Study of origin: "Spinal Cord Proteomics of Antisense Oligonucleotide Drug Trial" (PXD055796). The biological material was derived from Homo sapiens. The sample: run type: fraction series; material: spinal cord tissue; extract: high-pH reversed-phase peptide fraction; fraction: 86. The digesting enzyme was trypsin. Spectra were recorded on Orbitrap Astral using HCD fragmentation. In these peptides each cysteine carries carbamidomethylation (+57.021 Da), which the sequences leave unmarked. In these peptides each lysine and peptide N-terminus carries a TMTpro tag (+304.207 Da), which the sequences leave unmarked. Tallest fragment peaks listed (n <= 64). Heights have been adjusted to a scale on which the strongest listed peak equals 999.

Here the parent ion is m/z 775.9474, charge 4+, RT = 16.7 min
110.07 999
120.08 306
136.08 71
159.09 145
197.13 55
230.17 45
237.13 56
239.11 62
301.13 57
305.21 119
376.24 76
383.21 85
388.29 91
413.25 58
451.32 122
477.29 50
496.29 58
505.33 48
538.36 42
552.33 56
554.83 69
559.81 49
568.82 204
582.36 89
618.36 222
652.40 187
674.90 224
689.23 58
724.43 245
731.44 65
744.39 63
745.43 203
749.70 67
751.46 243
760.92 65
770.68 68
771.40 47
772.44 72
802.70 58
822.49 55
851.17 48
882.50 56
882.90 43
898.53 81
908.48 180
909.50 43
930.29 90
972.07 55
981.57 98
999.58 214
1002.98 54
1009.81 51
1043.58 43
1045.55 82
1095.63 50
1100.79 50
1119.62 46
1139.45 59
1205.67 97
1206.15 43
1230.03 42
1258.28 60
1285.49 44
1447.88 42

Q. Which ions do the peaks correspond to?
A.
* 110.07 = imm. H
* 120.08 = imm. F
* 136.08 = imm. Y
* 159.09 = imm. W
* 197.13 = int(VP)
* 237.13 = int(HV)
* 239.11 = int(TH)
* 301.13 = int(HY)
* 305.21 = tag ion
* 383.21 = int(PVW)
* 413.25 = int(WII)
* 451.32 = y1
* 496.29 = int(PVWI)
* 505.33 = b2
* 559.81 = b7-H2O 2+
* 568.82 = b7 2+
* 582.36 = y2
* 618.36 = b8 2+
* 652.40 = b3
* 674.90 = b9 2+
* 724.43 = b10 2+
* 745.43 = y3
* 751.46 = b4
* 822.49 = b12 2+
* 898.53 = b5
* 908.48 = y4
* 972.07 = b14 2+
* 981.57 = b6-H2O
* 999.58 = b6
* 1045.55 = y5
* 1447.88 = b10

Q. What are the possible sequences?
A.
* SIFVFTHVLVPVWIIHYYMK (high)

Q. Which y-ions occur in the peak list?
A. y1, y2, y3, y4 and y5.